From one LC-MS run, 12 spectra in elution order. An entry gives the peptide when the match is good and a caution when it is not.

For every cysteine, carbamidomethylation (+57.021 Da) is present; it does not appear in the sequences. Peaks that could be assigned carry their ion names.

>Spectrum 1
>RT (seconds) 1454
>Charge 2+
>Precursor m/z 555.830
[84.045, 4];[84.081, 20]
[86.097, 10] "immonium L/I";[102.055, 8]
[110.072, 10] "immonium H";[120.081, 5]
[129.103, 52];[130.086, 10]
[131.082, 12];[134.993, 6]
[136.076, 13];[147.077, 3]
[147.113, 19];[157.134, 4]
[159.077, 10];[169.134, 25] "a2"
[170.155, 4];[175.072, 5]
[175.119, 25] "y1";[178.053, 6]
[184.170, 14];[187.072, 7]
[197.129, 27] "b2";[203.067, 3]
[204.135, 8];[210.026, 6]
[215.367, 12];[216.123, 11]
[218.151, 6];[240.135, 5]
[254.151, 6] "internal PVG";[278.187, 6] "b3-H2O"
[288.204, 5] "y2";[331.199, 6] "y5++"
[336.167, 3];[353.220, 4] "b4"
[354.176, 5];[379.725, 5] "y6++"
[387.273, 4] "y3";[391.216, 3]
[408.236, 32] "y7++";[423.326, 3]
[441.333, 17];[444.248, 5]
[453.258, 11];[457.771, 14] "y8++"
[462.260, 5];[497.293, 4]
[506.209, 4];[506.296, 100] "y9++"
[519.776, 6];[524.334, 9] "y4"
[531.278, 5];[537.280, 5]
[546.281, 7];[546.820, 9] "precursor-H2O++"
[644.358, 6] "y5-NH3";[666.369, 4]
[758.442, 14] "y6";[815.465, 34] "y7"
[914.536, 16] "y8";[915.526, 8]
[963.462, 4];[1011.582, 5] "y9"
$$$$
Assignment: VPVGPHHVLR
How sure: near certain
Could also be: none

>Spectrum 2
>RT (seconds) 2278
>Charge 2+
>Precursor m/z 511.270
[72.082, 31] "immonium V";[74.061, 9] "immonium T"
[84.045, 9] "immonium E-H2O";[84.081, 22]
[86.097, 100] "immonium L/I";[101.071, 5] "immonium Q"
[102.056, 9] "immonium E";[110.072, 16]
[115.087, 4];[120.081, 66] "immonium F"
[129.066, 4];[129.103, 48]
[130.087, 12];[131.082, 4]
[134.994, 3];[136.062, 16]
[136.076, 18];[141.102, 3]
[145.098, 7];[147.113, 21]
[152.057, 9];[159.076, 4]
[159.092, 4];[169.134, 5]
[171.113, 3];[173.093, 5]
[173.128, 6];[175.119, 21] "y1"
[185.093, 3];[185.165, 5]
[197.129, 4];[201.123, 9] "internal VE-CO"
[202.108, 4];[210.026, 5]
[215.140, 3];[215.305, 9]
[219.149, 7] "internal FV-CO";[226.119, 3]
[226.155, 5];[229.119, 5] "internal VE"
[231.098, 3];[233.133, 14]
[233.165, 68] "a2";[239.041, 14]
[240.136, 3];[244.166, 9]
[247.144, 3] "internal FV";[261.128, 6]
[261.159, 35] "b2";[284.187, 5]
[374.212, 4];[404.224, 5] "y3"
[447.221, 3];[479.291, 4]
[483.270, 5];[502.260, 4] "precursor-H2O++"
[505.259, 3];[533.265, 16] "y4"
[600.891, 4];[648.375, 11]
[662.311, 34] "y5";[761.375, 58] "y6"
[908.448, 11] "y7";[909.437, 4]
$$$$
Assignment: LFVEEQTR
How sure: near certain
Could also be: none

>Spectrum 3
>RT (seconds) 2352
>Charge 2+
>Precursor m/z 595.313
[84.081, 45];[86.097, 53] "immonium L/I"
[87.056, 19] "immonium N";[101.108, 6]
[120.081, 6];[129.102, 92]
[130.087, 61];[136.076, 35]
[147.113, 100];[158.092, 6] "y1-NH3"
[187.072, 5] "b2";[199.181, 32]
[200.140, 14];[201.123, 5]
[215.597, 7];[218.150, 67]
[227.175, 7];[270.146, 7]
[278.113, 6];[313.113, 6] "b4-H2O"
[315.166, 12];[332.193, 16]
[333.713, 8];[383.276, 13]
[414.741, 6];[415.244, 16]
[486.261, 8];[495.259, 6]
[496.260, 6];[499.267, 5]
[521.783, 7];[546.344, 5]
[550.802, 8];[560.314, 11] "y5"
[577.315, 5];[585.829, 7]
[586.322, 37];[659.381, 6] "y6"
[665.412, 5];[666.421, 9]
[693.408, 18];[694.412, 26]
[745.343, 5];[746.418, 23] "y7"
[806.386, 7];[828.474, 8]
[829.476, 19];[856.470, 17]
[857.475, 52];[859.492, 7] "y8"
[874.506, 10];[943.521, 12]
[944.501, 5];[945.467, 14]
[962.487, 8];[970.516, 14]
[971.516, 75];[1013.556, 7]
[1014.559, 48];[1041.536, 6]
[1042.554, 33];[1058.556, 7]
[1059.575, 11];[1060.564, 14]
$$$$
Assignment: ADGSLSVVNTAR
How sure: very likely
Could also be: none

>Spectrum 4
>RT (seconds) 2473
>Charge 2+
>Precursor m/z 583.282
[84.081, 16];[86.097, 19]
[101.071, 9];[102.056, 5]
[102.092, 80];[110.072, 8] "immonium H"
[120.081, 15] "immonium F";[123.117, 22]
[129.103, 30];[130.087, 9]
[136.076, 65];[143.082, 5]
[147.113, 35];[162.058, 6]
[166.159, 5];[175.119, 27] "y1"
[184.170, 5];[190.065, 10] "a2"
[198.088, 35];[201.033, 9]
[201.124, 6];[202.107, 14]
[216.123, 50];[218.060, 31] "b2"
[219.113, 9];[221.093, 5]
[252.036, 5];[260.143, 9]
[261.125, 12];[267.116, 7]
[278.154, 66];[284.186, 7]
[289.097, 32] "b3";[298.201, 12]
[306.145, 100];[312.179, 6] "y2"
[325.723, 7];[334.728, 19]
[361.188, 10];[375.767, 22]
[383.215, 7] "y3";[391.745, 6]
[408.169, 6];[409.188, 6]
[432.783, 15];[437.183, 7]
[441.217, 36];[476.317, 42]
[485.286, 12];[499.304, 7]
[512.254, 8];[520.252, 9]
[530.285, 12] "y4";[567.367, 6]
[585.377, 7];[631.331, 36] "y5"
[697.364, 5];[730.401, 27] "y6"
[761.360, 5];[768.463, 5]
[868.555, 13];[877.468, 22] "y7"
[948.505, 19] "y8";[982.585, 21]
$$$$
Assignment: GCAFVTFAHR
How sure: near certain
Could also be: none

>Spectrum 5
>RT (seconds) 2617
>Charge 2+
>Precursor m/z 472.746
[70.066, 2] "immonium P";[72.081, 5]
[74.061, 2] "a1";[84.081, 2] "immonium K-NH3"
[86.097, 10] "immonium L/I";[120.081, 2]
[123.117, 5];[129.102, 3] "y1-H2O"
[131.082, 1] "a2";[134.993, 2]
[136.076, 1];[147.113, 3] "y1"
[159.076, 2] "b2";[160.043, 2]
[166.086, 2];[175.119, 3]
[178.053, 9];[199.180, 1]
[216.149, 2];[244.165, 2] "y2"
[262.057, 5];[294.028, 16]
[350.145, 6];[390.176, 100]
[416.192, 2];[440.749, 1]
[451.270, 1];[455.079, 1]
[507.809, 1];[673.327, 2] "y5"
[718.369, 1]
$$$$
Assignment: TGLEWNPK
How sure: very likely
Could also be: none

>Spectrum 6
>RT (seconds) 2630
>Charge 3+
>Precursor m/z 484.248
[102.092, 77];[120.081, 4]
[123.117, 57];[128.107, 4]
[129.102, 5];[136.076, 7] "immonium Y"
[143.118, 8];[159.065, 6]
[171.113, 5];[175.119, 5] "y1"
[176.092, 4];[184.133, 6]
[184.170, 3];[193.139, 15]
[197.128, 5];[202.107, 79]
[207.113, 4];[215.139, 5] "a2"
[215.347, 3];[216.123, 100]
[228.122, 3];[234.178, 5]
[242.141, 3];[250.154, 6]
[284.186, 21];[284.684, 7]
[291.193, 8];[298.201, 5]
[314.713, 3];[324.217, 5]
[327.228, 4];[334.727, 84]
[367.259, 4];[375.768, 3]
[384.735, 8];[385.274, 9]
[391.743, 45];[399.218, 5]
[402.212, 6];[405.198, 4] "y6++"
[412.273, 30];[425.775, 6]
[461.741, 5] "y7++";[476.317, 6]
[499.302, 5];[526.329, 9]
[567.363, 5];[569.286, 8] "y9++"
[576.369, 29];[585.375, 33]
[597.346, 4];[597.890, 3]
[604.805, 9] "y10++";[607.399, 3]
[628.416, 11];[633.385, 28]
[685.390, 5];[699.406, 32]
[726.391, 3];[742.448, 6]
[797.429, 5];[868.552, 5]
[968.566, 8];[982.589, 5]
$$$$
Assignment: ELASQIYDEARR
How sure: very likely
Could also be: none

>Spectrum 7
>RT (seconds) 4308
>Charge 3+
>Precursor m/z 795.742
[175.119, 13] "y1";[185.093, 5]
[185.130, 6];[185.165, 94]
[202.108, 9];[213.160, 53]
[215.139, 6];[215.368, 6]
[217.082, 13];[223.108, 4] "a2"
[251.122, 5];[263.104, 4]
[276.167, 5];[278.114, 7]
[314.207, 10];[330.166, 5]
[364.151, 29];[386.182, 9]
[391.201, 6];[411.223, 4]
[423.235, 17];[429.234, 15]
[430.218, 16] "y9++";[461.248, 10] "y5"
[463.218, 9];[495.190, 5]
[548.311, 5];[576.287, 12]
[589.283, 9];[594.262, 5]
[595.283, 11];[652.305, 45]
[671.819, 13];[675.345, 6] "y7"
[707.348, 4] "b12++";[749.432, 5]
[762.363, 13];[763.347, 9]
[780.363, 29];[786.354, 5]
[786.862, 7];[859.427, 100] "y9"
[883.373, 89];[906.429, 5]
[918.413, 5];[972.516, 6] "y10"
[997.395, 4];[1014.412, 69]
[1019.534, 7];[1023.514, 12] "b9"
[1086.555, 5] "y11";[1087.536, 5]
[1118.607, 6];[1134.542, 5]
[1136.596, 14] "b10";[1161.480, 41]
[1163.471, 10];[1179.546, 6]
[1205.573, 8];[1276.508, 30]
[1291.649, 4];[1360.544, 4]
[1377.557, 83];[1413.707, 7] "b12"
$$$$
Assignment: YSSAEKPFILYNIPSVDAASGR
How sure: very likely
Could also be: none

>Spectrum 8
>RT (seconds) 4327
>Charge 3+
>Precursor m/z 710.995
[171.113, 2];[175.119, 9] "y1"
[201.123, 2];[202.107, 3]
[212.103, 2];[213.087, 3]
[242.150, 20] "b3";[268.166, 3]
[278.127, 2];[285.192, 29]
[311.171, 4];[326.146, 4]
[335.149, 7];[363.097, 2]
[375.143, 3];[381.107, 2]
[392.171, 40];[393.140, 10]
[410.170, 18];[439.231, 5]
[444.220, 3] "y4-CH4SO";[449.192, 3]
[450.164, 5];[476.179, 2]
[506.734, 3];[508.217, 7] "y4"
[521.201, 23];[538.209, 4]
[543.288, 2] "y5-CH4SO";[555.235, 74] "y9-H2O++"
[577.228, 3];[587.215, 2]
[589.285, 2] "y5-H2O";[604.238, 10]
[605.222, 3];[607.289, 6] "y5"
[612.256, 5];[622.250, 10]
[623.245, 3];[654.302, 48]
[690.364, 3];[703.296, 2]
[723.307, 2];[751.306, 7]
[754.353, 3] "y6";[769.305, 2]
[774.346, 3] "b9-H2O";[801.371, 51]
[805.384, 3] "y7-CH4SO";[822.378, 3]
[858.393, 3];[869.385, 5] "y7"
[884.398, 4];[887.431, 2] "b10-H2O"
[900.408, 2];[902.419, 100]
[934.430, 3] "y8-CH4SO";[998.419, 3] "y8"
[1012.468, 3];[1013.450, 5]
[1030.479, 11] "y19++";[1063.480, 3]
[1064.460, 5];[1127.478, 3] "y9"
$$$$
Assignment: ALGM(ox)STGASLVEEDFVDM(ox)AR
How sure: very likely
Could also be: none

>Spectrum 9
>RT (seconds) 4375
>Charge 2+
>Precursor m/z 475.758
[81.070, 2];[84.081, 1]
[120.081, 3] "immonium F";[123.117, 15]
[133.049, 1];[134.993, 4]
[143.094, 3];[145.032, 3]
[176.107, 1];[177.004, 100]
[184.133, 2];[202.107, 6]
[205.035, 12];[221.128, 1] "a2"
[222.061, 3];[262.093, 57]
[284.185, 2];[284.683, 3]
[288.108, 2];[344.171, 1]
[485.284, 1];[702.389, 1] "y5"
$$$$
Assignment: FTWDLIR
How sure: toss-up
Could also be: none

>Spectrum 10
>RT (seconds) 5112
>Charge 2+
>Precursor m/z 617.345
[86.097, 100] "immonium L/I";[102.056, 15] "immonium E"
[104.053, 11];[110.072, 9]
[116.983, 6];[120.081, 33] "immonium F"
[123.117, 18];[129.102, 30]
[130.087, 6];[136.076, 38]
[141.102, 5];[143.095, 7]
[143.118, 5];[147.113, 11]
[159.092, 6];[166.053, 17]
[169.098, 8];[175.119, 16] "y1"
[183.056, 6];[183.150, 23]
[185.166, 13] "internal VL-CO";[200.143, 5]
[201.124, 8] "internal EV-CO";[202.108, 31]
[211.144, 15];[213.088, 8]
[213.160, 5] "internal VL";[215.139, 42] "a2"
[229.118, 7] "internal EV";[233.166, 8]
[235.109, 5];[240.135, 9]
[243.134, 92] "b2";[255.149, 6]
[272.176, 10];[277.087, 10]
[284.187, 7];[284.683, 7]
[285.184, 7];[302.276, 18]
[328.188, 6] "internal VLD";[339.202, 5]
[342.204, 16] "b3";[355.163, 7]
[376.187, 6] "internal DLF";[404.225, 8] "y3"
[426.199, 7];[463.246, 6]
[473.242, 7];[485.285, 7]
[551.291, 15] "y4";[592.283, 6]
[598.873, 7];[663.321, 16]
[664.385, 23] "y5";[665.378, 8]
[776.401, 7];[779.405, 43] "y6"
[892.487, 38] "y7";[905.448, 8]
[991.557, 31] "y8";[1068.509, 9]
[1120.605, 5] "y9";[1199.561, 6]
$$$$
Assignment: LEVLDLFTQR
How sure: near certain
Could also be: none

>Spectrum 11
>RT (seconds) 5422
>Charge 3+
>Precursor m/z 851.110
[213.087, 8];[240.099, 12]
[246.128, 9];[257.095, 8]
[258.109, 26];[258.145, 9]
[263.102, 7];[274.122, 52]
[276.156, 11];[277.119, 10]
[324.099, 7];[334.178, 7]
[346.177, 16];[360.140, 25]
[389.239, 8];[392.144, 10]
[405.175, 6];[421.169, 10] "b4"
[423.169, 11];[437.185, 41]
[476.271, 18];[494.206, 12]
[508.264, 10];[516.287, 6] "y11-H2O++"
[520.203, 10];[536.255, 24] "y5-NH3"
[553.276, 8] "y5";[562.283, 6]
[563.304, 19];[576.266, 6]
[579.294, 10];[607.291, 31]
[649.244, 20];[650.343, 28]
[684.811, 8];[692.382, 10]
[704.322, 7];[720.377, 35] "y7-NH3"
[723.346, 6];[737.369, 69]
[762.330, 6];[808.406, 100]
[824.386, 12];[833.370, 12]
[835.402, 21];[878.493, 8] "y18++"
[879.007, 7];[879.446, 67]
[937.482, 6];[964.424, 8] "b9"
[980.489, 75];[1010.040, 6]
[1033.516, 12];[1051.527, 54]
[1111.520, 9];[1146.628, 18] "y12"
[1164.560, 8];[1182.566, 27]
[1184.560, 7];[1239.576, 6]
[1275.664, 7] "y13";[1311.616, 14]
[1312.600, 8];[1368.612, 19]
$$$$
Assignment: TGFDIDFPAIAKEPAVAAAIGYTGR
How sure: very likely
Could also be: none

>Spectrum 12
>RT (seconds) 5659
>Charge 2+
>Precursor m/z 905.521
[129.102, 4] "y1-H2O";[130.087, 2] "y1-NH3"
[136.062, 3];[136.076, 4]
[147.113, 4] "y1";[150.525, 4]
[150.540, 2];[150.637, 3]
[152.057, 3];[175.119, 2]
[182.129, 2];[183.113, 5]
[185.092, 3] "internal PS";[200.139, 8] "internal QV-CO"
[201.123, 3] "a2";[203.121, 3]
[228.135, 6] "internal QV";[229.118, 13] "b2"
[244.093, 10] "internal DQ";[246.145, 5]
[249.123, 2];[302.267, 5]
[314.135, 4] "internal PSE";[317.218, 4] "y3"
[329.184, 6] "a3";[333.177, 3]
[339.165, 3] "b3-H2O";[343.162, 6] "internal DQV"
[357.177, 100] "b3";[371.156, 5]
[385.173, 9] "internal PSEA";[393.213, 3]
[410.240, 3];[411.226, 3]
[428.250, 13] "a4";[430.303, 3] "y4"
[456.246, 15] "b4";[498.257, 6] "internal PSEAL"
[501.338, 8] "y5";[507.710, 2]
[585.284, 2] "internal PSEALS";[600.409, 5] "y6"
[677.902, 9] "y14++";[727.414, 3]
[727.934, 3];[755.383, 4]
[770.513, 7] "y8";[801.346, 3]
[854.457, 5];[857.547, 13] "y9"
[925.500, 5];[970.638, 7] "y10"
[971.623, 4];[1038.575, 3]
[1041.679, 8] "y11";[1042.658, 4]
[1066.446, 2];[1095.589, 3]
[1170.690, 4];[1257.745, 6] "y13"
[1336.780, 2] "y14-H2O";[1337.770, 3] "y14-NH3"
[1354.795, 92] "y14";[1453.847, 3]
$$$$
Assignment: LDQVPSEALSGLVALGLK
How sure: near certain
Could also be: none

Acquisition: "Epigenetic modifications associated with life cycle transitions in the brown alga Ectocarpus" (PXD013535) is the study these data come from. The sample comes from Ectocarpus siliculosus. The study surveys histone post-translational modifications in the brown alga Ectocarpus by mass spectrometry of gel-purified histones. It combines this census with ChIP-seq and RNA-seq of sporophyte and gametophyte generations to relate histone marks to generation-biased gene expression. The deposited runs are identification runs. The sample: strain: Ec32; material: histones from isolated nuclei; extract: acid-extracted histones, SDS-PAGE gel band, protease digest. The sample was digested using trypsin. Spectra were recorded on Q Exactive HF-X using HCD fragmentation.